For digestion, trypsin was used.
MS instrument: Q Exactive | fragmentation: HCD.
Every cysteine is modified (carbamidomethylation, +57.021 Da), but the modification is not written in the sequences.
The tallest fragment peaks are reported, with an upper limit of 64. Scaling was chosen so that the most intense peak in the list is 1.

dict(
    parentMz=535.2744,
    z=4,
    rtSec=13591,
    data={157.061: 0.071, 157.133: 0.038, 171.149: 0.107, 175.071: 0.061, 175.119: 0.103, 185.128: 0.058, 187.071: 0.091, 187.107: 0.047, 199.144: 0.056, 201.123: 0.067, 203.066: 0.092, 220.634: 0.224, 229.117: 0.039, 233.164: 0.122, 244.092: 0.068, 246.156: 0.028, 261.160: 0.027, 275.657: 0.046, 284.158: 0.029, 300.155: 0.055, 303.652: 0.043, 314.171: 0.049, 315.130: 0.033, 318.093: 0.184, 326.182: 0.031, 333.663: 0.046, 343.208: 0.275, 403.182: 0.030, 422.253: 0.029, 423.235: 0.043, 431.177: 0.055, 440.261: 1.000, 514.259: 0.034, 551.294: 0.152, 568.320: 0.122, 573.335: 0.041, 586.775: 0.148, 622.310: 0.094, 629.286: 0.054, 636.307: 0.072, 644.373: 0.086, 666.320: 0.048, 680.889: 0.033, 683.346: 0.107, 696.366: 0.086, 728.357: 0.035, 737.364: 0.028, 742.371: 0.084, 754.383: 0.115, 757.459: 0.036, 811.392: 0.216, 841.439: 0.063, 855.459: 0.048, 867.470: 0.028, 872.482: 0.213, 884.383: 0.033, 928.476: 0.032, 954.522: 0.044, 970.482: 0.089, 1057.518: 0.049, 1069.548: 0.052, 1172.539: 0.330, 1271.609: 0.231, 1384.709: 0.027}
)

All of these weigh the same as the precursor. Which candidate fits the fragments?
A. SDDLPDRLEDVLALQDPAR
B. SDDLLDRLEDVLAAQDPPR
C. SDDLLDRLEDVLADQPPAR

It is C, SDDLLDRLEDVLADQPPAR. b and y ion matches: 6 for A, 15 for B and 18 for C.

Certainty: almost certain
Ions assigned: 175.119 = y1; 246.156 = y2; 343.208 = y3; 440.261 = y4; 220.634 = y4++; 568.320 = y5; 683.346 = y6; 754.383 = y7; 867.470 = y8; 203.066 = b2; 318.093 = b3; 431.177 = b4; 928.476 = b8; 1057.518 = b9; 1172.539 = b10; 586.775 = b10++; 1271.609 = b11; 636.307 = b11++; 326.182 = y3-NH3; 422.253 = y4-H2O; 423.235 = y4-NH3; 551.294 = y5-NH3; 666.320 = y6-NH3; 333.663 = y6-NH3++; 737.364 = y7-NH3; 175.071 = a2; 403.182 = a4; 157.133 = int. LA-CO; 185.128 = int. LA; 187.071 = int. AD; 201.123 = int. DL-CO; 229.117 = int. DL; 244.092 = int. DQ; 300.155 = int. LAD; 315.130 = int. ADQ; 514.259 = int. DRLE
Probably co-isolated: VVDLAEVVAR (2+), giving 199.144 = b2; 314.171 = b3; 573.335 = y5; 644.373 = y6; 757.459 = y7; 872.482 = y8